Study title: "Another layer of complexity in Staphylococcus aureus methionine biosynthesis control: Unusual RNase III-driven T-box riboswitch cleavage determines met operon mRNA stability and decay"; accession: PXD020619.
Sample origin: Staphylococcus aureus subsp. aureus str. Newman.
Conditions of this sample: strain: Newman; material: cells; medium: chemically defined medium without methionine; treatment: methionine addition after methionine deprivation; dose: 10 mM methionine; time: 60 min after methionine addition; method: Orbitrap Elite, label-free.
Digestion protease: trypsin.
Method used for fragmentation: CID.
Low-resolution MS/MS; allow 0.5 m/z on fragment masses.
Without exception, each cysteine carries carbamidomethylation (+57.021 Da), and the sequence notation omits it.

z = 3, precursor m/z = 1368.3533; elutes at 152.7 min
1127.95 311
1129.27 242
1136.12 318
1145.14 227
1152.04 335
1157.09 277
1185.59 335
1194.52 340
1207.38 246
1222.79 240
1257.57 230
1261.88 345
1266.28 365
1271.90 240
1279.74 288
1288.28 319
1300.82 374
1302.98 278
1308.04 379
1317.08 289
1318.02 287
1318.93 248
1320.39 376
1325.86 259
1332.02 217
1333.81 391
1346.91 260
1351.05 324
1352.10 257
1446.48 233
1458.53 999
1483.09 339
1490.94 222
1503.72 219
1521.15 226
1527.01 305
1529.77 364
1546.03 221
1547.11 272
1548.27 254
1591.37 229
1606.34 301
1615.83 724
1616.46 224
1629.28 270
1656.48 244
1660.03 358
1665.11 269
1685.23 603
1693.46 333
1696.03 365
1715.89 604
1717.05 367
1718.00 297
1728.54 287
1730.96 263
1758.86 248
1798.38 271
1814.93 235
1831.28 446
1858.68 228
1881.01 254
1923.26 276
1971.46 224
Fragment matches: 1546.03 y15 | 1715.89 y17 | 1814.93 y18 | 1351.05 y27^2 | 1458.53 y29^2 | 1591.37 y31^2 | 1320.39 y38^3 | 1145.14 b22^2 | 1194.52 b23^2 | 1279.74 b25^2 | 1308.04 b26^2 | 1685.23 b34^2 | 1758.86 b35^2 | 1503.72 a14 | 1717.05 y17 13C
Suggested sequence: SGTLTYEAVHQ(deam)LTEEGIGQTTAVGIGGDPVNGTNFIDVLK
Confidence: long shot
Other possibilities: SGTLTYEAVHQLTEEGIGQ(deam)TTAVGIGGDPVNGTNFIDVLK [long shot]; SGTLTYEAVHQLTEEGIGQTTAVGIGGDPVN(deam)GTNFIDVLK [long shot]
The site of the modification is ambiguous.
Observed mass: 4102.038 Da